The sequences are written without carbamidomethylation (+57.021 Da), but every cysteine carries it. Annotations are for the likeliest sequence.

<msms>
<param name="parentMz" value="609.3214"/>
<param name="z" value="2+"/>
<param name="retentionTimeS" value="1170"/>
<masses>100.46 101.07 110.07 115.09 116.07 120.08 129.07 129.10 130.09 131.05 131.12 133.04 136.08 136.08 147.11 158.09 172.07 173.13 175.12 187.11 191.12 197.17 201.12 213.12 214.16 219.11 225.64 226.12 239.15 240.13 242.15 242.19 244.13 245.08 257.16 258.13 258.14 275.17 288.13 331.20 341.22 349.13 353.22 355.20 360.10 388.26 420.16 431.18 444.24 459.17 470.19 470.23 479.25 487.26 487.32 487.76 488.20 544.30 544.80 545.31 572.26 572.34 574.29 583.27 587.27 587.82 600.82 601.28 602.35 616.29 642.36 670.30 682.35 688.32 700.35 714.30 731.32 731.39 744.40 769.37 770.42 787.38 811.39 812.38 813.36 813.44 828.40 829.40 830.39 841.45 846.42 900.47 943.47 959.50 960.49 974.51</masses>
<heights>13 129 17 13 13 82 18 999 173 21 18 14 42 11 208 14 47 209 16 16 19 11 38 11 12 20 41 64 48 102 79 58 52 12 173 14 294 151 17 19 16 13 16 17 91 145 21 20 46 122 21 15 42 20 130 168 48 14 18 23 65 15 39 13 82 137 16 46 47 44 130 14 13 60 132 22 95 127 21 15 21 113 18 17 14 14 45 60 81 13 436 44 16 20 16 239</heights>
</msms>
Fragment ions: 147.11: y1, 275.17: y2, 388.26: y3, 487.32: y4, 602.35: y5, 731.39: y6, 846.42: y7, 974.51: y8, 487.76: y8 2+, 544.30: y9 2+, 131.05: b1, 244.13: b2, 616.29: b5, 731.32: b6, 830.39: b7, 943.47: b8, 129.10: y1-H2O, 130.09: y1-NH3, 257.16: y2-H2O, 258.14: y2-NH3, 828.40: y7-H2O, 829.40: y7-NH3, 479.25: y8-NH3 2+, 226.12: b2-H2O, 355.20: b3-NH3, 470.23: b4-NH3, 714.30: b6-NH3, 812.38: b7-H2O, 813.36: b7-NH3, 214.16: internal LQ-CO, 242.15: internal LQ, 242.19: internal LK, 245.08: internal DE, 341.22: internal VLQ, 360.10: internal DED, 459.17: internal DEDV, 488.20: internal KDED, 101.07: imm Q, 544.80: y9 2+ iso1, 545.31: y9 2+ iso2
Likeliest peptide: (+43.01)-SLKDEDVLQK (0.90)
Elemental formula: C51H88N14O20; Theoretical neutral mass: 1216.6299 Da; Intensity explained: 68%; Bonds covered: 9 of 9; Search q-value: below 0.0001; Taxon: Mus musculus

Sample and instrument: The biological material was derived from Mus musculus. Biotinylated probe pulldowns from NIH3T3 cell lysates; on-bead reduction, alkylation and trypsin digestion; C18 stage-tip desalting; TMT6/TMT10 labelling or label-free; Orbitrap Eclipse with real-time search and Q Exactive HF. Sample details: strain: NIH3T3; material: cell lysate; extract: biotinylated 20(S)-hydroxycholesterol probe pulldown. Digestion was done with trypsin. The peptide ions were fragmented by HCD.